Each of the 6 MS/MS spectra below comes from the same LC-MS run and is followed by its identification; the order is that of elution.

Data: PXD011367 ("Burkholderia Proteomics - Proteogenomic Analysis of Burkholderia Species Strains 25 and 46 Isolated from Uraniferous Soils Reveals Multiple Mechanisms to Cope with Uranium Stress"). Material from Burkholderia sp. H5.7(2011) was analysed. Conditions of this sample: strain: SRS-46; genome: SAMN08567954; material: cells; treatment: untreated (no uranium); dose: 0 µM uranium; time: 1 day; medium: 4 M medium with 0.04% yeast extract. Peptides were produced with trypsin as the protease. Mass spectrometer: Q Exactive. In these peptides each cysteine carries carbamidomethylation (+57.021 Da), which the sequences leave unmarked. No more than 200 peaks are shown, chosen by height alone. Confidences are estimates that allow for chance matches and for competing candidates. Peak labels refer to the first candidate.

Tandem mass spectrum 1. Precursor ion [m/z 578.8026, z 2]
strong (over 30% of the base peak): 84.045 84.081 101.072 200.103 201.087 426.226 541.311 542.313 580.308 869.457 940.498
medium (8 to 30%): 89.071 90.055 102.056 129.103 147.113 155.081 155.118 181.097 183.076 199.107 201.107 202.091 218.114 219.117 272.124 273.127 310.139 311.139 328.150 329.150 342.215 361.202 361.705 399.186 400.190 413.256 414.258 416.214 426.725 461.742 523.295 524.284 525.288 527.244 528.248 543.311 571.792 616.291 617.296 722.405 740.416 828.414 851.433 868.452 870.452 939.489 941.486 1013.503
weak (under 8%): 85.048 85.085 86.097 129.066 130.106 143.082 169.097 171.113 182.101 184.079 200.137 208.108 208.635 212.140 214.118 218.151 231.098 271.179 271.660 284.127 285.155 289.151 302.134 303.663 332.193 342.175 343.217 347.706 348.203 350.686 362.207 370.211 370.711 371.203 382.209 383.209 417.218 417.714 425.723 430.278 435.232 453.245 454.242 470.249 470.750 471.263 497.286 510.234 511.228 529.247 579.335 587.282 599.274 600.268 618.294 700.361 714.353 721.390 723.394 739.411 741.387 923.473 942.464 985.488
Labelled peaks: 84.045 immonium E-H2O, 84.081 immonium K-NH3, 85.048 immonium E-H2O isotope, 85.085 immonium K-NH3 isotope, 90.055 y1, 101.072 immonium Q, 102.056 immonium E, 200.103 y2-H2O, 200.137 b2, 201.087 y2-NH3, 201.107 y2-H2O isotope, 202.091 y2-NH3 isotope, 214.118 int. AAA, 218.114 y2, 219.117 y2 isotope, 271.179 b3, 272.124 y3-NH3, 284.127 int. TEA-H2O, 285.155 int. AAAA, 289.151 y3, 302.134 int. TEA, 310.139 int. PTE-H2O, 328.150 int. PTE, 329.150 int. PTE isotope, 342.215 b4, 361.202 b8-H2O++, 370.211 b8++, 399.186 int. PTEA, 400.190 int. PTEA isotope, 413.256 b5, 425.723 b9-H2O++, 426.226 b9-NH3++, 426.725 b9-NH3++ isotope, 461.742 b10-NH3++, 470.249 b10++, 523.295 b6-H2O, 524.284 b6-NH3, 527.244 int. PTEAQ, 541.311 b6, 599.274 y6-NH3, 616.291 y6, 721.390 b8-H2O, 739.411 b8, 851.433 b9-NH3, 868.452 b9, 939.489 b10
Proposed peptides:
* KAAAAQPTEAQA, 99%
Chemical formula: C48H81N15O18; Error: +1.9 ppm; Share of listed intensity explained: 51%; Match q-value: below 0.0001

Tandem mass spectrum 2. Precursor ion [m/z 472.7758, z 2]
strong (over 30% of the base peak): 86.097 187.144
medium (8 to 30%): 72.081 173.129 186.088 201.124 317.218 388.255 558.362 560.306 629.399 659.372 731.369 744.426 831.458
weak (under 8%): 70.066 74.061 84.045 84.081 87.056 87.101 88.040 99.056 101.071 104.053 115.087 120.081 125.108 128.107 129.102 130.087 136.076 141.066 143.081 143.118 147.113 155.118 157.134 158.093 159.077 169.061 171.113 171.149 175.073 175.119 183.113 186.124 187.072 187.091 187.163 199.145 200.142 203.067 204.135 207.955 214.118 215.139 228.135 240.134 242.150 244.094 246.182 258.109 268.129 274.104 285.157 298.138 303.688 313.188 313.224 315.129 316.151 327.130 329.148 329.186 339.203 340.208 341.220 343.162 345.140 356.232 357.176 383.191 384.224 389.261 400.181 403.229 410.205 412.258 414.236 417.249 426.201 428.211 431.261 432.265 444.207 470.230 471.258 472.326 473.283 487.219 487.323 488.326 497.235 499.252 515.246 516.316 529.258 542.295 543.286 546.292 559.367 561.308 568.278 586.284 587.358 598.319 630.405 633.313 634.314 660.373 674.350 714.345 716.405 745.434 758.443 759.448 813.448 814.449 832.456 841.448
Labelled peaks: 72.081 immonium V, 84.081 immonium K-NH3, 86.097 immonium L/I, 87.101 immonium L/I isotope, 88.040 immonium D, 115.087 int. AA-CO, 129.102 y1-H2O, 130.087 y1-NH3, 143.081 int. AA, 143.118 int. AV-CO, 147.113 y1, 159.077 int. DA-CO, 171.113 int. AV, 173.129 a2, 175.073 int. SD-CO, 183.113 b2-H2O, 187.072 int. DA, 201.124 b2, 203.067 int. SD, 242.150 int. AAV, 246.182 y2, 258.109 int. DAA, 274.104 int. SDA, 298.138 b3-H2O, 313.188 int. AAVA, 316.151 b3, 317.218 y3, 341.220 int. VAAV, 345.140 int. SDAA, 357.176 int. DAAV, 388.255 y4, 389.261 y4 isotope, 487.323 y5, 488.326 y5 isotope, 558.362 y6, 559.367 y6 isotope, 629.399 y7, 630.405 y7 isotope, 744.426 y8, 745.434 y8 isotope, 813.448 y9-H2O, 814.449 y9-H2O isotope, 831.458 y9, 832.456 y9 isotope
Proposed peptides:
* LSDAAVAAVK, 99%
Chemical formula: C41H73N11O14; Error: +3.4 ppm; Share of listed intensity explained: 54%; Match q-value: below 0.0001

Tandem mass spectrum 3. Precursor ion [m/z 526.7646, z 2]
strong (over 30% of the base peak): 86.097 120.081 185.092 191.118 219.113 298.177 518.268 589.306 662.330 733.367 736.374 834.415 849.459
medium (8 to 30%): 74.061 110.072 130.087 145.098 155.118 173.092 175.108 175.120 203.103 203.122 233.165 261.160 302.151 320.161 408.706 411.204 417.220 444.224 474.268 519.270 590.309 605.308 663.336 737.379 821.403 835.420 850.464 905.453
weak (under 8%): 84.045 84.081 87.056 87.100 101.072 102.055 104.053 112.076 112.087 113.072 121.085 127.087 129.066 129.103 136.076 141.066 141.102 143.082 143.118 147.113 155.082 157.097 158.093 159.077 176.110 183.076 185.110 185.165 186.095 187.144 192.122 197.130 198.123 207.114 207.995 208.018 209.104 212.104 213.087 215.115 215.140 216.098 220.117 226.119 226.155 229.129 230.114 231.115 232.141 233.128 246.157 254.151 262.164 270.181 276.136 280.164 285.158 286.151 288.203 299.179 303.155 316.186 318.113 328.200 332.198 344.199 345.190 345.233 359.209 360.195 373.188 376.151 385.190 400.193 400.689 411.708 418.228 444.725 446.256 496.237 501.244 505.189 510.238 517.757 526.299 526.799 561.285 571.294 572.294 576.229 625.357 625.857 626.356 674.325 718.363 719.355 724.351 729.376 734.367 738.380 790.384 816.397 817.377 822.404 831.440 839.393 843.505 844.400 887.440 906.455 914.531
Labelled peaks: 74.061 immonium T, 84.045 immonium E-H2O, 102.055 immonium E, 104.053 immonium M, 112.087 immonium R-NH3, 120.081 immonium F, 121.085 immonium F isotope, 158.093 y1-NH3, 175.120 y1, 191.118 a2, 192.122 a2 isotope, 212.104 int. TAG-H2O, 219.113 b2, 220.117 b2 isotope, 229.129 y2-NH3, 230.114 int. TAG, 231.115 int. TAG isotope, 246.157 y2, 302.151 b3-H2O, 303.155 b3-H2O isotope, 318.113 int. GME, 320.161 b3, 328.200 y3-NH3, 373.188 b4-H2O, 408.706 y8-H2O++, 444.224 y9-H2O++, 444.725 y9-H2O++ isotope, 474.268 y4, 517.757 prec-H2O++, 605.308 y5, 662.330 y6, 663.336 y6 isotope, 733.367 y7, 734.367 y7 isotope, 816.397 y8-H2O, 834.415 y8, 835.420 y8 isotope, 887.440 y9-H2O, 905.453 y9, 906.455 y9 isotope
Proposed peptides:
* FATAGMEVAR, 99%
Chemical formula: C45H73N13O14S; Error: +2.5 ppm; Share of listed intensity explained: 40%; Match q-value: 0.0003
Likely interfering peptide: TTLFATGGAGR (2+), giving 203.103 b2, 232.141 y2, 316.186 b3, 417.220 y5, 518.268 y6, 589.306 y7, 736.374 y8, 849.459 y9

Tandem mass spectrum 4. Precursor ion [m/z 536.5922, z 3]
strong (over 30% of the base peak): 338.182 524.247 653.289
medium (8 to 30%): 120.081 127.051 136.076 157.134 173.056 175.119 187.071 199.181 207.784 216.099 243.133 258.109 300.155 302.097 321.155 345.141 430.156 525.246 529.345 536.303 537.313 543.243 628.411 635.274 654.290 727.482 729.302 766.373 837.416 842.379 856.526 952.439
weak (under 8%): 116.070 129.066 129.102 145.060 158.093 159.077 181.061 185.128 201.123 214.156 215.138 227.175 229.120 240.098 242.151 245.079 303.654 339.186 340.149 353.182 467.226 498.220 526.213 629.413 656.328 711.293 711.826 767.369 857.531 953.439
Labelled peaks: 136.076 immonium Y, 145.060 a2, 157.134 int. AL-CO, 158.093 y1-NH3, 159.077 int. DA-CO, 173.056 b2, 175.119 y1, 185.128 int. AL, 187.071 int. DA, 199.181 int. II-CO, 201.123 int. ID-CO, 214.156 int. QI-CO, 215.138 int. LE-CO, 227.175 int. II, 229.120 int. ID, 240.098 int. EQ-H2O, 242.151 int. QI, 243.133 int. LE, 245.079 int. DE, 258.109 int. EQ, 300.155 int. IDA, 302.097 b3, 321.155 y2-NH3, 338.182 y2, 339.186 y2 isotope, 430.156 b4, 467.226 y3, 524.247 y4, 525.246 y4 isotope, 526.213 b5-NH3, 543.243 b5, 635.274 y5-H2O, 653.289 y5, 654.290 y5 isotope, 656.328 b6, 766.373 y6, 837.416 y7, 952.439 y8, 953.439 y8 isotope
Proposed peptides:
* GDEQIIDALEGEYR, 99%
Chemical formula: C68H106N18O27; Error: +4.5 ppm; Share of listed intensity explained: 73%; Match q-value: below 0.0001

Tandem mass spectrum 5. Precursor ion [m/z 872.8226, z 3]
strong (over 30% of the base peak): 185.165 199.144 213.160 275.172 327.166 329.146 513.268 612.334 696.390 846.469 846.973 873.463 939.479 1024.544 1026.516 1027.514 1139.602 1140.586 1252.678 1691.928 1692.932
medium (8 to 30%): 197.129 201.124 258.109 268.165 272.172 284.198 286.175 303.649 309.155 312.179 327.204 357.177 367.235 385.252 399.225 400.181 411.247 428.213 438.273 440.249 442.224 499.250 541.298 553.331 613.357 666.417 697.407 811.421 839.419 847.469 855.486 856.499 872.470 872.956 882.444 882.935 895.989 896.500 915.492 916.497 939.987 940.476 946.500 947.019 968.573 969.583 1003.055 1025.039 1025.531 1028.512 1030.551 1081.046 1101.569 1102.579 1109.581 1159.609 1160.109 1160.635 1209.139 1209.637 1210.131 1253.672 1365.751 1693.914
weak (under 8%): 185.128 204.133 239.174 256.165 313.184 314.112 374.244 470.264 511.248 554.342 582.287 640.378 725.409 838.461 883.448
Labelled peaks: 185.128 int. AI, 185.165 a2, 197.129 int. VP, 199.144 int. VV, 201.124 int. TV, 213.160 b2, 256.165 int. AAI, 258.109 int. ADA, 268.165 int. AIT-H2O, 284.198 b3, 286.175 int. AIT, 309.155 int. PTQ-H2O, 312.179 y2, 313.184 y2 isotope, 327.166 int. PTQ, 327.204 int. AAAI, 329.146 int. ADAA, 357.177 int. VADA, 399.225 b4, 411.247 y3, 440.249 int. PTQL, 470.264 b5, 541.298 b6, 553.331 int. PTQLL, 612.334 b7, 666.417 int. PTQLLI, 696.390 y5, 725.409 b8, 811.421 y6, 846.469 y15++, 846.973 y15++ isotope, 847.469 y15++ 2nd isotope, 882.444 y7, 883.448 y7 isotope, 895.989 y16++, 939.479 y8, 940.476 y8 isotope, 1003.055 y18++, 1026.516 y9, 1027.514 y9 isotope, 1028.512 y9 2nd isotope, 1139.602 y10, 1252.678 y11, 1253.672 y11 isotope, 1365.751 y12, 1691.928 y15, 1692.932 y15 isotope
Proposed peptides:
* IVADAAAITVPTQLLISGADWVVHR, 99%
Chemical formula: C119H194N32O34; Error: +0.9 ppm; Share of listed intensity explained: 65%; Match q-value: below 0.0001

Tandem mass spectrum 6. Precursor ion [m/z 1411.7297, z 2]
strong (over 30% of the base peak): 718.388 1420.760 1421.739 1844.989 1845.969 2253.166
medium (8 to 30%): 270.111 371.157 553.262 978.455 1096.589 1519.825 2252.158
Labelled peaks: 270.111 b3, 371.157 b4, 553.262 b6-H2O, 718.388 y6, 978.455 b9, 1420.760 y12, 1519.825 y13, 1844.989 y16, 2252.158 y19, 2253.166 y19 isotope
Proposed peptides:
* GPDTVTPFYPLDVPLDYTLPEFGIR, 90%
Chemical formula: C134H196N28O39; Error: +8.3 ppm; Share of listed intensity explained: 71%; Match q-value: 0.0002